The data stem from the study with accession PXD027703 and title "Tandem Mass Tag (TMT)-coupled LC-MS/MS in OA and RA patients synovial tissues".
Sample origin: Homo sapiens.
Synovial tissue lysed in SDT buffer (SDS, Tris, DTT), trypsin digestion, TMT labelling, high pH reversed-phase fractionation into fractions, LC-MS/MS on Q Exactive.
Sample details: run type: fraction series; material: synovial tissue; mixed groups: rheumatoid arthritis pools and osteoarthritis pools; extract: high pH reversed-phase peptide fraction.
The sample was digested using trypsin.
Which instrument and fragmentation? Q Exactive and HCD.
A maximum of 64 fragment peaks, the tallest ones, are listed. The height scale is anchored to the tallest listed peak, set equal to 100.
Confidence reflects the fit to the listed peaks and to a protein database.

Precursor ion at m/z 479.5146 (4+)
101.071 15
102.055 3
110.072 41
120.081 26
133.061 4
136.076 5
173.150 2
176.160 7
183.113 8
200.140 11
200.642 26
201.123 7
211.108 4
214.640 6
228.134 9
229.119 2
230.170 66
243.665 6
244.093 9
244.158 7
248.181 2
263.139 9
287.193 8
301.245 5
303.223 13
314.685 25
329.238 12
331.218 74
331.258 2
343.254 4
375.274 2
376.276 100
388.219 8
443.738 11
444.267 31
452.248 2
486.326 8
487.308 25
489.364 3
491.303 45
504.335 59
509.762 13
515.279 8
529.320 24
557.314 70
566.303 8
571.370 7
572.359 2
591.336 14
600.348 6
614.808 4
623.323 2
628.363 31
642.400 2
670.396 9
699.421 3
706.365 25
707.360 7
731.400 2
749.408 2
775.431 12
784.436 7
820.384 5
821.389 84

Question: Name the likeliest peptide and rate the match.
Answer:
* [TMT6plex]-TPELNLDQFHDK[TMT6plex] (prob. 99%)

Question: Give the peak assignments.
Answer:
376.276  y1 +K[TMT6plex]
491.303  y2 +D
628.363  y3 +H
314.685  y3^2+
775.431  y4 +F
388.219  y4^2+
452.248  y5^2+ +Q
509.762  y6^2+ +D
566.303  y7^2+ +L
623.323  y8^2+ +N
331.218  b1 +[TMT6plex]-T
557.314  b3 +PE
670.396  b4 +L
784.436  b5 +N
443.738  y5-NH3^2+
614.808  y8-NH3^2+
303.223  a1
529.320  a3
642.400  a4
200.140  internal LN-CO
201.123  internal LD-CO
228.134  internal LN
229.119  internal LD
244.093  internal DQ
101.071  immonium Q
102.055  immonium E
110.072  immonium H
120.081  immonium F
230.170  tag ion